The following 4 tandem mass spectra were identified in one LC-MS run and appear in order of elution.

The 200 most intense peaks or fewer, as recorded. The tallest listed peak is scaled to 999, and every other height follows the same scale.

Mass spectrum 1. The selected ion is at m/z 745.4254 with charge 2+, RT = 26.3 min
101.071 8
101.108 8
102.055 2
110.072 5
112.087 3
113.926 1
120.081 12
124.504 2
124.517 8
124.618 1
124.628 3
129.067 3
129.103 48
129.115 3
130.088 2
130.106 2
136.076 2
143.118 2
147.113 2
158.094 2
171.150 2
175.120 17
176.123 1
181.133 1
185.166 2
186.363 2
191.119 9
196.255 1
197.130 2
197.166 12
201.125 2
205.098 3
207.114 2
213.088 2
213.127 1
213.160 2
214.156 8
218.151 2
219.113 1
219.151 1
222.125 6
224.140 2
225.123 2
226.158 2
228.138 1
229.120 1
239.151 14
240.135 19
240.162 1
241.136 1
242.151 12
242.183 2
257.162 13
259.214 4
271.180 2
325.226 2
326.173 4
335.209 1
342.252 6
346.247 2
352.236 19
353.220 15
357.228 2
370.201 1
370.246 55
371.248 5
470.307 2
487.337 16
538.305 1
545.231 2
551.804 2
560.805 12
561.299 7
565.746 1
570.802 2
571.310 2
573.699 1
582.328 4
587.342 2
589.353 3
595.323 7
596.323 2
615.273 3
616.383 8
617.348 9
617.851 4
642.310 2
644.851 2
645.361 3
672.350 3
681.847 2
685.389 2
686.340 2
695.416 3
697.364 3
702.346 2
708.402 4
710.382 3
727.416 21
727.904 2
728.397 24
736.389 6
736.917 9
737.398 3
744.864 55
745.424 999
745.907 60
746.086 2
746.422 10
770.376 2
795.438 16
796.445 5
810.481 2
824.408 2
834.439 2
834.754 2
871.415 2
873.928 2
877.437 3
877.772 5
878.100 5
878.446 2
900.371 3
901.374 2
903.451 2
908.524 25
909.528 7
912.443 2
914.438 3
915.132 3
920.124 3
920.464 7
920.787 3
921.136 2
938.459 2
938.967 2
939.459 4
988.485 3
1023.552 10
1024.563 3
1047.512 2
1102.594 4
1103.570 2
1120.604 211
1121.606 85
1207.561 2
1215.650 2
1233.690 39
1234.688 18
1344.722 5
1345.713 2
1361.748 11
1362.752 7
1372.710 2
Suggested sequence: KQIPDISLGTVYR
Estimated confidence: 99%
Elemental formula: C67H112N18O20
Mass error: +4.2 ppm
Marked peaks: 175.12 (y1+); 538.31 (y4+); 595.32 (y5+); 708.40 (y6+); 795.44 (y7+); 908.52 (y8+); 1023.55 (y9+); 1120.60 (y10+); 560.81 (y10++); 1233.69 (y11+); 617.35 (y11++); 1361.75 (y12+); 257.16 (b2+); 370.25 (b3+); 582.33 (b5+); 695.42 (b6+); 158.09 (y1-NH3+); 1102.59 (y10-H2O+); 1103.57 (y10-NH3+); 551.80 (y10-H2O++); 1344.72 (y12-NH3+); 239.15 (b2-H2O+); 240.14 (b2-NH3+); 352.24 (b3-H2O+); 353.22 (b3-NH3+); 101.11 (a1+); 342.25 (a3+); 736.92 (precursor-NH3++); 745.42 (precursor++); 201.13 (int(IS)); 213.09 (int(PD)); 214.16 (int(QI-CO)); 229.12 (int(DI)); 242.15 (int(QI)); 326.17 (int(IPD)); 101.07 (imm Q); 112.09 (imm R-NH3); 129.12 (imm R); 136.08 (imm Y); 176.12 (y1+ 13C); 241.14 (b2-NH3+ 13C); 371.25 (b3+ 13C); 596.32 (y5+ 13C); 617.85 (y11++ 13C); 796.45 (y7+ 13C); 909.53 (y8+ 13C); 1024.56 (y9+ 13C); 1121.61 (y10+ 13C); 1234.69 (y11+ 13C); 1362.75 (y12+ 13C)

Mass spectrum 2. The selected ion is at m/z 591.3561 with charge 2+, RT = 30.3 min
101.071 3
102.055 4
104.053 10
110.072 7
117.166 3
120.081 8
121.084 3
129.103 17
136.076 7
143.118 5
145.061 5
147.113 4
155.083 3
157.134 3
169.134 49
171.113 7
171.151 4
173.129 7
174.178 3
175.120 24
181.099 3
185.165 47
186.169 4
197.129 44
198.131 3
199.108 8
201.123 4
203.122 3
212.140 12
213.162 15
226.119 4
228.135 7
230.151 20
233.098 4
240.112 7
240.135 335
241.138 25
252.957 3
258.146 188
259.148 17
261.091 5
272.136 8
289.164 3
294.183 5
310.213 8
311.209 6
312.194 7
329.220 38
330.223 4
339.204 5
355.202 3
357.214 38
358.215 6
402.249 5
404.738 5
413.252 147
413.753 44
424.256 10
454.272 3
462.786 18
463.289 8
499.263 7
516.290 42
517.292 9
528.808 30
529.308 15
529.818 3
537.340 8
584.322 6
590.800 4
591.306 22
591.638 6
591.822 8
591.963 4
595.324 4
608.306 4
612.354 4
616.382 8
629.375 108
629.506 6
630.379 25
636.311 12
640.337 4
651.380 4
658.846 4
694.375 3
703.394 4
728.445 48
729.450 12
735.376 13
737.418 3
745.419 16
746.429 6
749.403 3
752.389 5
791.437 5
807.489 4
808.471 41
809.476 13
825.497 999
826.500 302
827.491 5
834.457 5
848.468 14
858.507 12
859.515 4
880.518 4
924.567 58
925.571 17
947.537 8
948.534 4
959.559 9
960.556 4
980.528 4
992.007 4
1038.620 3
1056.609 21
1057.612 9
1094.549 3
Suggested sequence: GSIVPVINLNR
Estimated confidence: 99%
Elemental formula: C52H92N16O15
Mass error: +4.1 ppm
Marked peaks: 175.12 (y1+); 289.16 (y2+); 402.25 (y3+); 516.29 (y4+); 629.38 (y5+); 728.45 (y6+); 825.50 (y7+); 413.25 (y7++); 924.57 (y8+); 462.79 (y8++); 145.06 (b2+); 258.15 (b3+); 357.21 (b4+); 454.27 (b5+); 272.14 (y2-NH3+); 499.26 (y4-NH3+); 612.35 (y5-NH3+); 808.47 (y7-NH3+); 404.74 (y7-NH3++); 240.14 (b3-H2O+); 339.20 (b4-H2O+); 230.15 (a3+); 329.22 (a4+); 169.13 (int(VP-CO)); 173.13 (int(SI-CO)); 197.13 (int(VP)); 201.12 (int(SI)); 228.14 (int(IN)); 310.21 (int(IVP)); 424.26 (int(PVIN)); 537.34 (int(PVINL)); 651.38 (int(PVINLN)); 198.13 (int(VP) 13C); 241.14 (b3-H2O+ 13C); 259.15 (b3+ 13C); 330.22 (a4+ 13C); 358.22 (b4+ 13C); 413.75 (y7++ 13C); 463.29 (y8++ 13C); 517.29 (y4+ 13C); 630.38 (y5+ 13C); 729.45 (y6+ 13C); 809.48 (y7-NH3+ 13C); 826.50 (y7+ 13C); 925.57 (y8+ 13C)
Probably mixed in: VIVVHGDQVVMEPTLEEALKR (4+, m/z 591.33): 213.16 (b2+); 616.38 (y5+); 745.42 (y6+); 848.47 (b8+); 858.51 (y7+); 947.54 (b9+); 959.56 (y8+); 1056.61 (y9+)

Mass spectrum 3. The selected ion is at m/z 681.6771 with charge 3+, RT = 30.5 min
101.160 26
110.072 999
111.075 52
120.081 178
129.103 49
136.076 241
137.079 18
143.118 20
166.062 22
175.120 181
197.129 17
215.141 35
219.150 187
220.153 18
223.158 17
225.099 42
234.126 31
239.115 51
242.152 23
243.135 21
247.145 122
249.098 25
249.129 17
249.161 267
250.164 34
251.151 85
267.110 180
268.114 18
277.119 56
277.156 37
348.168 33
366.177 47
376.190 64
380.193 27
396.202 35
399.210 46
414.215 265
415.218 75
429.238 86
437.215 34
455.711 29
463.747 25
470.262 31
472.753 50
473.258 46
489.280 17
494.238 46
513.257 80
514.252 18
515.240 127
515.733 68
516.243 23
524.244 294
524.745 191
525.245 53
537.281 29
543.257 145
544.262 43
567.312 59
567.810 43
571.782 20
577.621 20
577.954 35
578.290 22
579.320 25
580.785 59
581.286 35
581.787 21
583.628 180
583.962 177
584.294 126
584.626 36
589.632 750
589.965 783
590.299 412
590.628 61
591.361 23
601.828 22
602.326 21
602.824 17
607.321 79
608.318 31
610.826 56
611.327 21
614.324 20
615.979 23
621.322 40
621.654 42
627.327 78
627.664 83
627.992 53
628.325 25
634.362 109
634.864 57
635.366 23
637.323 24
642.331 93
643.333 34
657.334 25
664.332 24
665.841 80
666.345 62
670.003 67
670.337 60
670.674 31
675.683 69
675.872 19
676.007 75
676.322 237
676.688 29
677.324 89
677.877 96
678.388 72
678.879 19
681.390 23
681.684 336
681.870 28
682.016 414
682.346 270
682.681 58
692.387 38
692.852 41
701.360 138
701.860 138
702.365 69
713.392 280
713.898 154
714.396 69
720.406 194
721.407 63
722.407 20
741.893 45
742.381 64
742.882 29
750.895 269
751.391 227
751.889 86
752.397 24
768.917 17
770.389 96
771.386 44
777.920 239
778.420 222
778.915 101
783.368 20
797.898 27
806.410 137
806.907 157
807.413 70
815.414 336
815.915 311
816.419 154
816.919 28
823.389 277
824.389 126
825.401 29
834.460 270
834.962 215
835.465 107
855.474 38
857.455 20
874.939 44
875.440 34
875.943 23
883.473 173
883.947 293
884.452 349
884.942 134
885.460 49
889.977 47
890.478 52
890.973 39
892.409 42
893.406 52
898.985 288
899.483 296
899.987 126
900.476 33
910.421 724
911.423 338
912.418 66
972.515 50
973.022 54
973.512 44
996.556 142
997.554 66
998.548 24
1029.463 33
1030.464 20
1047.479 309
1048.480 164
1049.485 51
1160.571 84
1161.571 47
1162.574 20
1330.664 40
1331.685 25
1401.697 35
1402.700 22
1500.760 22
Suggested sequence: YLHEVAGLLHSFYNSHR
Estimated confidence: 90%
Elemental formula: C94H135N27O25
Mass error: -1.4 ppm
Marked peaks: 175.12 (y1+); 399.21 (y3+); 513.26 (y4+); 676.32 (y5+); 823.39 (y6+); 910.42 (y7+); 455.71 (y7++); 1047.48 (y8+); 524.24 (y8++); 1160.57 (y9+); 580.79 (y9++); 637.32 (y10++); 1330.66 (y11+); 665.84 (y11++); 1401.70 (y12+); 701.36 (y12++); 1500.76 (y13+); 750.90 (y13++); 815.41 (y14++); 883.95 (y15++); 589.63 (y15+++); 627.33 (y16+++); 277.16 (b2+); 414.22 (b3+); 543.26 (b4+); 642.33 (b5+); 770.39 (b7+); 883.47 (b8+); 996.56 (b9+); 567.31 (b10++); 610.83 (b11++); 892.41 (y7-H2O+); 893.41 (y7-NH3+); 1029.46 (y8-H2O+); 515.24 (y8-H2O++); 515.73 (y8-NH3++); 571.78 (y9-H2O++); 657.33 (y11-NH3++); 692.85 (y12-NH3++); 741.89 (y13-H2O++); 742.38 (y13-NH3++); 806.41 (y14-H2O++); 806.91 (y14-NH3++); 874.94 (y15-H2O++); 396.20 (b3-H2O+); 601.83 (b11-H2O++); 249.16 (a2+); 855.47 (a8+); 675.68 (precursor-H2O+++); 676.01 (precursor-NH3+++); 681.68 (precursor+++); 223.16 (int(LH-CO)); 225.10 (int(HS)); 239.12 (int(HE-CO)); 242.15 (int(AGL)); 249.10 (int(HE-H2O)); 251.15 (int(LH)); 267.11 (int(HE)); 348.17 (int(HEV-H2O)); 366.18 (int(HEV)); 380.19 (int(LHE)); 437.22 (int(HEVA)); 110.07 (imm H); 120.08 (imm F); 136.08 (imm Y); 111.08 (imm H 13C); 137.08 (imm Y 13C); 250.16 (a2+ 13C); 268.11 (int(HE) 13C); 415.22 (b3+ 13C); 524.75 (y8++ 13C); 525.25 (y8++ 13C2); 544.26 (b4+ 13C); 567.81 (b10++ 13C); 581.29 (y9++ 13C); 581.79 (y9++ 13C2); 589.97 (y15+++ 13C); 590.30 (y15+++ 13C2); 590.63 (y15+++ 13C3); 602.33 (b11-H2O++ 13C); 602.82 (b11-H2O++ 13C2); 611.33 (b11++ 13C); 627.66 (y16+++ 13C); 643.33 (b5+ 13C); 666.35 (y11++ 13C); 677.32 (y5+ 13C); 682.02 (precursor+++ 13C); 682.35 (precursor+++ 13C2); 682.68 (precursor+++ 13C3); 701.86 (y12++ 13C); 702.37 (y12++ 13C2); 742.88 (y13-NH3++ 13C); 751.39 (y13++ 13C); 751.89 (y13++ 13C2); 752.40 (y13++ 13C3); 771.39 (b7+ 13C); 807.41 (y14-NH3++ 13C); 815.92 (y14++ 13C); 816.42 (y14++ 13C2); 816.92 (y14++ 13C3); 824.39 (y6+ 13C); 875.44 (y15-H2O++ 13C); 875.94 (y15-H2O++ 13C2); 884.45 (y15++ 13C); 911.42 (y7+ 13C); 997.55 (b9+ 13C); 1030.46 (y8-H2O+ 13C); 1048.48 (y8+ 13C); 1049.49 (y8+ 13C2); 1161.57 (y9+ 13C); 1162.57 (y9+ 13C2); 1402.70 (y12+ 13C)

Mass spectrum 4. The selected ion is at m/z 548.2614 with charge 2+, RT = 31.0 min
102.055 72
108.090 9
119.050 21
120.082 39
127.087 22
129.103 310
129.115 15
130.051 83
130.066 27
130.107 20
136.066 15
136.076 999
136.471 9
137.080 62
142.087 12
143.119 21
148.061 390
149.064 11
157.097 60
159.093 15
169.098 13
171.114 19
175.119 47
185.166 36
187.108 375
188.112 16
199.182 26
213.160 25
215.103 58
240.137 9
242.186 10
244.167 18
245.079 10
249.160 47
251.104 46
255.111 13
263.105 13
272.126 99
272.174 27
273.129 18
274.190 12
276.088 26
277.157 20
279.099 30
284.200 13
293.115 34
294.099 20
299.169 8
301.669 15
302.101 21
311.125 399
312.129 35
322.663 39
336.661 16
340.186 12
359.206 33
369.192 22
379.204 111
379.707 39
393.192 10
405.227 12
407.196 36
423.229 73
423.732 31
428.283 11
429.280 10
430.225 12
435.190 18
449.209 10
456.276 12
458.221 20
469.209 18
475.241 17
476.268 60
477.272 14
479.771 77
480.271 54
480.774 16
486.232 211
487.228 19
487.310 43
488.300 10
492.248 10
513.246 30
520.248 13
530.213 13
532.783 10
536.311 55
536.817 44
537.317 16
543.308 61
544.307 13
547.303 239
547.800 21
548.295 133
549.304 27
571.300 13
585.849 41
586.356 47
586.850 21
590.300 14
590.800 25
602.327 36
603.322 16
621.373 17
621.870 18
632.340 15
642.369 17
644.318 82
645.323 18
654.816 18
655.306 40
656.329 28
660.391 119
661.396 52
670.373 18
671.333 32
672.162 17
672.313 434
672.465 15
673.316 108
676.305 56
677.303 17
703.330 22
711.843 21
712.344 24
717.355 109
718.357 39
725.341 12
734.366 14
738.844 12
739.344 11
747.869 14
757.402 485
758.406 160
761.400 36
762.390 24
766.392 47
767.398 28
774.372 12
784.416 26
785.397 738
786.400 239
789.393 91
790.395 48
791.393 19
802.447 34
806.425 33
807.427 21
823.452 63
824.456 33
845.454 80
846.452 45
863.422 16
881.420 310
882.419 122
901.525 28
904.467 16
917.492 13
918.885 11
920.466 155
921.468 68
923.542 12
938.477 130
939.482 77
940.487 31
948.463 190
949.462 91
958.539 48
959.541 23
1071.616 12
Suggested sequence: DVDRWIYE
Estimated confidence: 99%
Elemental formula: C50H70N12O16
Mass error: +4.5 ppm
Marked peaks: 148.06 (y1+); 311.13 (y2+); 766.39 (y5+); 881.42 (y6+); 215.10 (b2+); 486.23 (b4+); 672.31 (b5+); 336.66 (b5++); 785.40 (b6+); 948.46 (b7+); 130.05 (y1-H2O+); 293.12 (y2-H2O+); 469.21 (b4-NH3+); 187.11 (a2+); 644.32 (a5+); 757.40 (a6+); 920.47 (a7+); 249.16 (int(IY-CO)); 277.16 (int(IY)); 456.28 (int(RWI)); 571.30 (int(DRWI)); 102.06 (imm E); 129.12 (imm R); 136.08 (imm Y); 159.09 (imm W); 137.08 (imm Y 13C); 149.06 (y1+ 13C); 188.11 (a2+ 13C); 312.13 (y2+ 13C); 645.32 (a5+ 13C); 673.32 (b5+ 13C); 758.41 (a6+ 13C); 767.40 (y5+ 13C); 786.40 (b6+ 13C); 882.42 (y6+ 13C); 921.47 (a7+ 13C); 949.46 (b7+ 13C)
Probably mixed in: RPDGSYIKFDENAAVIIKDDKSPR (5+, m/z 547.69): 175.12 (y1+); 272.17 (y2+); 359.21 (y3+); 369.19 (b3+); 513.25 (b5+); 602.33 (y5+); 676.31 (b6+); 717.36 (y6+); 789.39 (b7+); 845.45 (y7+); 917.49 (b8+); 958.54 (y8+); 1071.62 (y9+)

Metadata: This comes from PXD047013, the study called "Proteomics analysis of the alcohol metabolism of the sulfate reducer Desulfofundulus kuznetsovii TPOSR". The sample was sourced from Desulfofundulus sp. TPOSR. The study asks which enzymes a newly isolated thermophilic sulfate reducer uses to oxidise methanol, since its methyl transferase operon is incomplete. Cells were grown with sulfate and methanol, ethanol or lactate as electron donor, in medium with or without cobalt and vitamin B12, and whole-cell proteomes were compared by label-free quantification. Sample conditions: strain: TPOSR (DSM 110707); genome: GCF_011393055.1; material: cells; treatment: lactate (20 mM) as electron donor; time: mid-exponential phase. Proteins were digested with trypsin. Recorded with HCD fragmentation (instrument: Orbitrap Exploris 480).